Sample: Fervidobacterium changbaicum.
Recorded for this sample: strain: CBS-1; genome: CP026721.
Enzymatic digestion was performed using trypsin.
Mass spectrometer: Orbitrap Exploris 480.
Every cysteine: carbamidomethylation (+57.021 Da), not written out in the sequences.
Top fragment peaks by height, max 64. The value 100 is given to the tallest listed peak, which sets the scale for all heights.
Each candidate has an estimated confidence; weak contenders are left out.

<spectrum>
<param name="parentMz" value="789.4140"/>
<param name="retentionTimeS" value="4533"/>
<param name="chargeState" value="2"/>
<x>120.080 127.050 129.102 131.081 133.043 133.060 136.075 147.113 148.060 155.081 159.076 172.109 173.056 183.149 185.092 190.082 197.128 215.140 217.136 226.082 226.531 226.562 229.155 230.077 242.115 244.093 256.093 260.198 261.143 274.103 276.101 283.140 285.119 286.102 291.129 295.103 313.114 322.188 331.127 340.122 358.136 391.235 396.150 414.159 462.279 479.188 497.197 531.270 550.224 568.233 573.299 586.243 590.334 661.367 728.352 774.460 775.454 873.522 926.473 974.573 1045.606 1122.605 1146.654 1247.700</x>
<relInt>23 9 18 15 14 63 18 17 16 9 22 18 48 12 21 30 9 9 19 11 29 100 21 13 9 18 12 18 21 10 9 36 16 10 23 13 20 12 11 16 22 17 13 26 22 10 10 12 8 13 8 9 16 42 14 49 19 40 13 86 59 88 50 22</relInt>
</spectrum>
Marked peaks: 129.102 is y1-H2O; 147.113 is y1; 173.056 is b2; 230.077 is b3; 256.093 is internal-DGT-H2O; 260.198 is y2; 274.103 is internal-DGT; 313.114 is b4-H2O; 331.127 is b4; 391.235 is y3; 414.159 is b5-H2O; 462.279 is y4; 573.299 is y5-NH3; 586.243 is b7-H2O; 590.334 is y5; 661.367 is y6; 774.460 is y7; 873.522 is y8; 974.573 is y9; 1045.606 is y10; 1146.654 is y11; 1247.700 is y12
Candidates, best first:
#1 GDGTTTATVLAQAMIK (99%)
Formula: C66H116N18O24S
Calculated monoisotopic mass: 1576.8131 Da
Precursor error: +0.2 ppm
Protein match: Chaperonin GroEL (groL, A0ABX5QTC8)
Residues: 85-100
Protein's organism: Fervidobacterium changbaicum
Specificity: one end was not made by the enzyme